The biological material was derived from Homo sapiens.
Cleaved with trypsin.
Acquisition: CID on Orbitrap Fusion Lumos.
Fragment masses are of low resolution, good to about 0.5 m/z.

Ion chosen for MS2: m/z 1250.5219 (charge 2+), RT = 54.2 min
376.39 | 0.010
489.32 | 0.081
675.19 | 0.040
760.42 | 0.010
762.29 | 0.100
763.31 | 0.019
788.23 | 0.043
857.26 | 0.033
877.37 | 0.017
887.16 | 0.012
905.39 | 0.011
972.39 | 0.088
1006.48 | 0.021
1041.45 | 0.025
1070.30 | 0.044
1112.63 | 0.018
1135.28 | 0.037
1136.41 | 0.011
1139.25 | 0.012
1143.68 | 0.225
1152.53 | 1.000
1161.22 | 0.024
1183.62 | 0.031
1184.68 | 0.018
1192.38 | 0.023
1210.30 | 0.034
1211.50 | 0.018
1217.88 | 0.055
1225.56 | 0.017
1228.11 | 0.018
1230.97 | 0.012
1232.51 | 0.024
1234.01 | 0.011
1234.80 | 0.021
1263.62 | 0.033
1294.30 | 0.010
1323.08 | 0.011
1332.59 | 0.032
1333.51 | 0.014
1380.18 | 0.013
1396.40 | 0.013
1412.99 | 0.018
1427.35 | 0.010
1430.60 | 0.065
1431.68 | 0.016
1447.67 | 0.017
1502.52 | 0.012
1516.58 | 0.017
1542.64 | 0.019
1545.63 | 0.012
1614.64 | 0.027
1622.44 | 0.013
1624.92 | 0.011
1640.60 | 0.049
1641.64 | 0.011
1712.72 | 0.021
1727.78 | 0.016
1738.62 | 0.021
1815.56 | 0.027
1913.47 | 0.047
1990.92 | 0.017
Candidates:
* [TMT6plex]-DSNELS[Phospho]DS[Phospho]AGEEDSADLK[TMT6plex] | probable, 90%
* [TMT6plex]-DS[Phospho]NELSDS[Phospho]AGEEDSADLK[TMT6plex] | outside chance, 5%
Mods: a TMT 6/10/11-plex tag on the N-terminus, phosphorylation on S6, phosphorylation on S8 and a TMT 6/10/11-plex tag on K18 | Monoisotopic mass: 2499.0345 Da | Intensity explained: 35% | Cleavages seen: 9 of 17 | Source protein: ATPase MORC2 (MORC2, Q9Y6X9) | Protein positions: 772-789 | Protein's organism: Homo sapiens | Measured neutral mass: 2499.029 Da | Residues whose order the peaks leave open: D1-L5, S6-D7, S14-D16, L17-K18
Matched peaks under the best match:
376.39 | 0.010 [unassigned]
489.32 | 0.081 [y2]
675.19 | 0.040 [unassigned]
760.42 | 0.010 [unassigned]
762.29 | 0.100 [y5]
763.31 | 0.019 [y5 13C]
788.23 | 0.043 [b5]
857.26 | 0.033 [b6-H3PO4]
877.37 | 0.017 [y6]
887.16 | 0.012 [unassigned]
905.39 | 0.011 [unassigned]
972.39 | 0.088 [b7-H3PO4]
1006.48 | 0.021 [y7]
1041.45 | 0.025 [unassigned]
1070.30 | 0.044 [b7]
1112.63 | 0.018 [unassigned]
1135.28 | 0.037 [y8]
1136.41 | 0.011 [y8 13C]
1139.25 | 0.012 [b8-H3PO4]
1143.68 | 0.225 [unassigned]
1152.53 | 1.000 [unassigned]
1161.22 | 0.024 [unassigned]
1183.62 | 0.031 [unassigned]
1184.68 | 0.018 [unassigned]
1192.38 | 0.023 [y9]
1210.30 | 0.034 [b9-H3PO4]
1211.50 | 0.018 [b9-H3PO4 13C]
1217.88 | 0.055 [unassigned]
1225.56 | 0.017 [unassigned]
1228.11 | 0.018 [unassigned]
1230.97 | 0.012 [unassigned]
1232.51 | 0.024 [unassigned]
1234.01 | 0.011 [unassigned]
1234.80 | 0.021 [unassigned]
1263.62 | 0.033 [y10]
1294.30 | 0.010 [unassigned]
1323.08 | 0.011 [unassigned]
1332.59 | 0.032 [y11-H3PO4]
1333.51 | 0.014 [y11-H3PO4 13C]
1380.18 | 0.013 [unassigned]
1396.40 | 0.013 [b11-H3PO4]
1412.99 | 0.018 [unassigned]
1427.35 | 0.010 [unassigned]
1430.60 | 0.065 [y11]
1431.68 | 0.016 [y11 13C]
1447.67 | 0.017 [y12-H3PO4]
1502.52 | 0.012 [unassigned]
1516.58 | 0.017 [unassigned]
1542.64 | 0.019 [unassigned]
1545.63 | 0.012 [unassigned]
1614.64 | 0.027 [y13-H3PO4]
1622.44 | 0.013 [unassigned]
1624.92 | 0.011 [unassigned]
1640.60 | 0.049 [b13-H3PO4]
1641.64 | 0.011 [b13-H3PO4 13C]
1712.72 | 0.021 [y13]
1727.78 | 0.016 [unassigned]
1738.62 | 0.021 [b13]
1815.56 | 0.027 [unassigned]
1913.47 | 0.047 [b16-H3PO4]
1990.92 | 0.017 [unassigned]